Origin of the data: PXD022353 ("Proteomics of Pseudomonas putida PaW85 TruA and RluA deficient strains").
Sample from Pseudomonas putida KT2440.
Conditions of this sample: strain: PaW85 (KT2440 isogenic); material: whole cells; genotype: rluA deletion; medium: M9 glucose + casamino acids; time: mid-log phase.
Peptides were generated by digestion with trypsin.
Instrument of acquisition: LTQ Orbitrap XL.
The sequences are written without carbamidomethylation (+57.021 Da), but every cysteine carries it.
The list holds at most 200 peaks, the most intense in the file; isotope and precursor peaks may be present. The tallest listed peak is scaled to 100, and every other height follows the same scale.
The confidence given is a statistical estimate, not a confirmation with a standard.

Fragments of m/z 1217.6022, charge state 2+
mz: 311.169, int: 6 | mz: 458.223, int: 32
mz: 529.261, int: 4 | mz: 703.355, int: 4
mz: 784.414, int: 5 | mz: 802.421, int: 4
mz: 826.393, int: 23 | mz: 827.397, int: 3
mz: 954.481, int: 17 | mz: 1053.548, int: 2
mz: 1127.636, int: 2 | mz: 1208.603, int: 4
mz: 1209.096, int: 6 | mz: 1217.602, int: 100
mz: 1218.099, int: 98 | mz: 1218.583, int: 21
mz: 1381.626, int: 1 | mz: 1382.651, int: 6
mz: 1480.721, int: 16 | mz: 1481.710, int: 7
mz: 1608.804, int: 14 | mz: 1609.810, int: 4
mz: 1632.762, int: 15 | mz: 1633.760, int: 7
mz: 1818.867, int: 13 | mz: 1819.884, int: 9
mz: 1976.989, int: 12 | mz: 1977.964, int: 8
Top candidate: ATVTDKSVSYEEAVKPAEAPAAAE (confidence 0.90)
Mods: none; Precursor error: -0.5 ppm; Explained intensity: 91%; Bonds covered: 9 of 23; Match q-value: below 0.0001; From protein: Trigger factor (tig, Q88KJ1); Location: 414-437; Precursor neutral mass: 2433.190 Da; Stretches of unproven order: A1-K6, S9-Y10, E11-A13, P16-E18, P20-E24
Assignments:
m/z 311.17: internal APAA
m/z 458.22: y(5)
m/z 529.26: y(6)
m/z 703.36: b(7)
m/z 784.41: b(8)-H2O
m/z 802.42: b(8)
m/z 826.39: y(9)
m/z 827.40: y(9)+i
m/z 954.48: y(10)
m/z 1053.55: y(11)
m/z 1208.60: precursor-H2O^2
m/z 1209.10: precursor-NH3^2
m/z 1217.60: precursor^2
m/z 1218.10: precursor^2+i
m/z 1381.63: b(13)
m/z 1382.65: y(14)
m/z 1480.72: b(14)
m/z 1608.80: b(15)
m/z 1609.81: b(15)+i
m/z 1632.76: y(16)
m/z 1633.76: y(16)+i
m/z 1818.87: y(18)
m/z 1819.88: y(18)+i
m/z 1976.99: b(19)